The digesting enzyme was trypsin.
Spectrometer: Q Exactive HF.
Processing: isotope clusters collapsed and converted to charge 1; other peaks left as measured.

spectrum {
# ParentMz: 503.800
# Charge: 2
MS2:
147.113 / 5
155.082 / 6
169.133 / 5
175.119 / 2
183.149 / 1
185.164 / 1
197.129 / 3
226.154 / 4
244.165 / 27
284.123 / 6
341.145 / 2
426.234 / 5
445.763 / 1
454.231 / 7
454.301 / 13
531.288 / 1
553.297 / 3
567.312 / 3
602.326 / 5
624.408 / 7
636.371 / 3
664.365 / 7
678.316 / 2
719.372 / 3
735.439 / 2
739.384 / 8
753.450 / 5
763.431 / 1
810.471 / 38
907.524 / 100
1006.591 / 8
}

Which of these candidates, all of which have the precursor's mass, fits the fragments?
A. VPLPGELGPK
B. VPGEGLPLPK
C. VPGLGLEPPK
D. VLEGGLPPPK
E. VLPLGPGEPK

Choose B, VPGEGLPLPK.

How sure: high
Peak annotations: {"y_1": 147.113, "internal PG": 155.082, "a_2": 169.133, "b_2": 197.129, "a_3": 226.154, "y_2": 244.165, "internal PGE": 284.123, "internal PGEG": 341.145, "internal PGEGL": 454.231, "y_4": 454.301, "b_6": 553.297, "y_6": 624.408, "y_7-H2O": 735.439, "y_7": 753.450, "b_8": 763.431, "y_8": 810.471, "y_9": 907.524, "parent": 1006.591}